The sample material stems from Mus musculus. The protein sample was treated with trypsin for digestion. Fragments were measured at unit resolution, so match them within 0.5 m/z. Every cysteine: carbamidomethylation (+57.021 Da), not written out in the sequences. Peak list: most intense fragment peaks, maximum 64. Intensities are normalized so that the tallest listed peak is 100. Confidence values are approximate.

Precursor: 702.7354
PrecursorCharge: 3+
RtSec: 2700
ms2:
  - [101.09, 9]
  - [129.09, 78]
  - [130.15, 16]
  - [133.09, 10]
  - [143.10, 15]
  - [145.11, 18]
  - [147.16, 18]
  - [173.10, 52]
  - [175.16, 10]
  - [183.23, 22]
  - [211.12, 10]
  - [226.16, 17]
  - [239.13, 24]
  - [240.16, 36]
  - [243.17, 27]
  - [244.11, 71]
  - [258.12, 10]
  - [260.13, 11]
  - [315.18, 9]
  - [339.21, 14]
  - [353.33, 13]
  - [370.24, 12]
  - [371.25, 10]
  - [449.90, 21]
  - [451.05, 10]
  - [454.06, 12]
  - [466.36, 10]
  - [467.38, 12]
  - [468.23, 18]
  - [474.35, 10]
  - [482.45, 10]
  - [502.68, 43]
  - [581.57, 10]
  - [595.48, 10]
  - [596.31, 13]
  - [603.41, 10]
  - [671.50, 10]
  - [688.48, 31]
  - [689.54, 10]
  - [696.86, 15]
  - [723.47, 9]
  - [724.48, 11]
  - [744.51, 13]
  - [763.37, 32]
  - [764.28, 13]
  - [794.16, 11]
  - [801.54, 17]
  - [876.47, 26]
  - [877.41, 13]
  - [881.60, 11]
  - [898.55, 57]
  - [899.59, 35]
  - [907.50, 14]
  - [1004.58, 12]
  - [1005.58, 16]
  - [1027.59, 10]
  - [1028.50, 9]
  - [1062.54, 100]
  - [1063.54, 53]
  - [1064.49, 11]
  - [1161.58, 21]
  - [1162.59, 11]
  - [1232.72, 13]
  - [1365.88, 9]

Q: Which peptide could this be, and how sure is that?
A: QKIENKPLQEPLSVNQIK 0.99

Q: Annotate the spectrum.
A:
147.16 → y1 +K
260.13 → y2 +I
688.48 → y6
801.54 → y7 +L
898.55 → y8 +P
449.90 → y8 2+
1027.59 → y9 +E
1365.88 → y12 +PLQ
502.68 → b13 3+
881.60 → y8-NH3
239.13 → b2-H2O
240.16 → b2-NH3
353.33 → b3-NH3
723.47 → b6-H2O
724.48 → b6-NH3
744.51 → b13-H2O 2+
794.16 → b14-H2O 2+
101.09 → a1
129.09 → b2 2+ or y1-H2O
370.24 → b3 or y3-H2O
696.86 → p-H2O 3+
689.54 → y6 iso1
899.59 → y8 iso1

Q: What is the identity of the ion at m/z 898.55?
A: Assignment for m/z 898.55: y8, i.e. the last 8 residues (PLSVNQIK), charge 1+.

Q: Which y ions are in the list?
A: y1, y2, y6, y7, y8, y9 and y12.